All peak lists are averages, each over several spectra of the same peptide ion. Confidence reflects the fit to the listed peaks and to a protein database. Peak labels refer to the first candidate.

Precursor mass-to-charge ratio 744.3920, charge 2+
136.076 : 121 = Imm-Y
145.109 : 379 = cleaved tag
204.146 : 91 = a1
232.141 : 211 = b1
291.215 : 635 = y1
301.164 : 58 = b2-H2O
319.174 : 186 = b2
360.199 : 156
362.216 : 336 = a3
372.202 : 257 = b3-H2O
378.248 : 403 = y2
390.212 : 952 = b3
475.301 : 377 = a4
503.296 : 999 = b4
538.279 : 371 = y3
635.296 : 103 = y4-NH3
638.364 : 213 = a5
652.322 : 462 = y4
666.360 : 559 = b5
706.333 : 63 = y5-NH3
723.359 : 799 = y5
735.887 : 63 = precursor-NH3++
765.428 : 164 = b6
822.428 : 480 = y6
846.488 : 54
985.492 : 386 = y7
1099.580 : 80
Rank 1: (itraq4)-SSALYVANC(cam)SK(itraq4) [99%]
Molecular formula: C58[13C]6H106N16[15N]2O20S; Calculated monoisotopic mass: 1486.7693 Da; Backbone bonds with an ion: 10 of 10; Protein: Serine-repeat antigen protein 6 (SERA6, Q9TY96); Organism: Plasmodium falciparum; Residues whose order the peaks leave open: none

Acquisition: The sample was prepared from Plasmodium falciparum. Tandem mass spectra were obtained by HCD.